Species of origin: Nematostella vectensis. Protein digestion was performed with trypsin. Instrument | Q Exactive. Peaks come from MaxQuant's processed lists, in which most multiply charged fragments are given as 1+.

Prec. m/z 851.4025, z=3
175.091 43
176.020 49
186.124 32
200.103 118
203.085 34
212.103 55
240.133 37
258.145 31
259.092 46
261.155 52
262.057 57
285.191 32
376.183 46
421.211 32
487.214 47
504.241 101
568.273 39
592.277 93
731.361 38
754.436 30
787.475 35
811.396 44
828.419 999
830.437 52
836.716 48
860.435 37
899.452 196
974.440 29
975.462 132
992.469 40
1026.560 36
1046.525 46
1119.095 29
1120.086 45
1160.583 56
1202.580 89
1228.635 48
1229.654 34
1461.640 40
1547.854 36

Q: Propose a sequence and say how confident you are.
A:
* EKYGIDATNVGDEGGFAPNIQDNK (0.99)

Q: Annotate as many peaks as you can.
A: [(261.16, "y2"), (376.18, "y3"), (504.24, "y4"), (731.36, "y6"), (828.42, "y7"), (899.45, "y8"), (1046.53, "y9"), (1160.58, "y11"), (1461.64, "y14"), (258.15, "b2"), (421.21, "b3"), (992.47, "b9"), (487.21, "y4-NH3"), (811.40, "y7-NH3"), (240.13, "b2-H2O"), (212.10, "int(PN)"), (568.27, "int(PNIQD)")]

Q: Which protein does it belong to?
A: Enolase (NEMVEDRAFT_v1g229475, A7S5Z0), residues 198 to 221.